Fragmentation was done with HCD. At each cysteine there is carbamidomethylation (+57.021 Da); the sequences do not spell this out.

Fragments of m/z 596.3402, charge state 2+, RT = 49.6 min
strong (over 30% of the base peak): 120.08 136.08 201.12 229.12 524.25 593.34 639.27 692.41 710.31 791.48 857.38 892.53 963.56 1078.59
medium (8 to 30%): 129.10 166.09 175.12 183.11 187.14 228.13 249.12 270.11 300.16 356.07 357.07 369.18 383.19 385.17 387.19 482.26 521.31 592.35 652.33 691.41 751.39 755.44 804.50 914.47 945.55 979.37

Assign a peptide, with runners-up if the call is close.
1) IDATVVRIGTF, 0.99

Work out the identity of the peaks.
166.09 y1, 593.34 y5, 692.41 y6, 791.48 y7, 892.53 y8, 963.56 y9, 1078.59 y10, 229.12 b2, 300.16 b3, 755.44 b7, 249.12 y2-H2O, 945.55 y9-H2O, 383.19 b4-H2O, 482.26 b5-H2O, 201.12 a2, 387.19 DATV internal, 120.08 imm F